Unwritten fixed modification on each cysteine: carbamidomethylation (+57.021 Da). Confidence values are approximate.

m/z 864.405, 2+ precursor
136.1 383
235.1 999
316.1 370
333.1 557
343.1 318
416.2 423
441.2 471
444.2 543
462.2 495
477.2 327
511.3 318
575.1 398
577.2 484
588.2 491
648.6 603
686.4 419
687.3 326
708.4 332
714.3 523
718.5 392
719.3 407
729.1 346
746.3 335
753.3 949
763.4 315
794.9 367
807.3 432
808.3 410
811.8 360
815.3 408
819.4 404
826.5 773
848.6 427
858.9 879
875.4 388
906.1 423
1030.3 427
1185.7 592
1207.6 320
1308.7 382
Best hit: NAPHTAESLMVDEWK
Reliability: confident, 99%
Modifications: none
Monoisotopic mass: 1726.7985 Da
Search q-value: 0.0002
Protein match: Glycine dehydrogenase (decarboxylating) (gcvP, Q10UY1)
Location: 913-927
Taxon: Trichodesmium erythraeum
Order not shown by the fragments: N1-H4, A6-L9, M10-V11, W14-K15
Peaks accounted for:
333.1,y(2)
462.2,y(3)
577.2,y(4)
807.3,y(6)
1207.6,y(10)
1308.7,y(11)

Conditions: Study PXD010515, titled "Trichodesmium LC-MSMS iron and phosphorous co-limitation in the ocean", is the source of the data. Taxonomy: Trichodesmium erythraeum IMS101. The sample: strain: IMS101. Proteolysis was carried out with trypsin. Tandem mass spectra were obtained on Orbitrap Fusion. Fragments were measured at unit resolution, so match them within 0.5 m/z.